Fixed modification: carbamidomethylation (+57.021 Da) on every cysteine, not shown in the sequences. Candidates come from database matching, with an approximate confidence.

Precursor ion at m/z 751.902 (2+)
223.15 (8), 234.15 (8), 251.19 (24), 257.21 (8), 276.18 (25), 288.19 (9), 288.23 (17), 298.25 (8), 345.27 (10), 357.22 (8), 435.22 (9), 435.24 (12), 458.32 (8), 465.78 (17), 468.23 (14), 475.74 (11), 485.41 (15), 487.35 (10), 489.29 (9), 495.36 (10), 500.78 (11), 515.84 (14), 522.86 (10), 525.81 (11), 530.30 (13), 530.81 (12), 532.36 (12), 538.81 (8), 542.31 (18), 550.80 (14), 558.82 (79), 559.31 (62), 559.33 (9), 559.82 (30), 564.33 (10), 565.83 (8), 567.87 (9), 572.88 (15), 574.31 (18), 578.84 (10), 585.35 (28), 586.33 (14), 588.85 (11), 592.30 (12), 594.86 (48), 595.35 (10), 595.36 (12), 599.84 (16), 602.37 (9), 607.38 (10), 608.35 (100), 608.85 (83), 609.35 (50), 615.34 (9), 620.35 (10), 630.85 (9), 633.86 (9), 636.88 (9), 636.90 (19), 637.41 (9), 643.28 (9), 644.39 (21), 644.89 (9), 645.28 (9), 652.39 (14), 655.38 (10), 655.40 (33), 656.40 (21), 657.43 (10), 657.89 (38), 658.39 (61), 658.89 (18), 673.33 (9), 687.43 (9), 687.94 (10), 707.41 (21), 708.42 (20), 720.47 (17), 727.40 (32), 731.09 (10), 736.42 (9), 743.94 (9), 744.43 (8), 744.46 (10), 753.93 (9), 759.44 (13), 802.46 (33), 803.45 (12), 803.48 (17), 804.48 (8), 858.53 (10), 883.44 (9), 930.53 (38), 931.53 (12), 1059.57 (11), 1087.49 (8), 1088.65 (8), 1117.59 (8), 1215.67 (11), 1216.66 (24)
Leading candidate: IHQYLFQEGVVVA, probability 0.99
Formula: C71H107N17O19
Monoisotopic mass: 1501.7929 Da
Intensity explained: 26%
Bonds covered: 9 of 12
Measured neutral mass: 1501.789 Da
Cleavage: one end was not made by the enzyme
Order taken from the database: I1-H2, Q3-Y4, V12-A13
Assignments: a2+ at 223.15, b2+ at 251.19, y3+ at 288.23, b4+ at 542.31, b9++ at 558.82, b10++ at 608.35, b5-H2O+ at 637.41, b5+ at 655.40, b11++ at 657.89, b6+ at 802.46, b6+ M+1 at 803.45, b7+ at 930.53, b7+ M+1 at 931.53, b8+ at 1059.57, b10+ at 1215.67

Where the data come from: The analysed material came from Saccharomyces cerevisiae. The sample: strain: BY4741; material: isolated vacuoles; genotype: wild type; time: stationary phase. The digesting enzyme was trypsin. The fragment scans are low resolution (about ±0.5 m/z).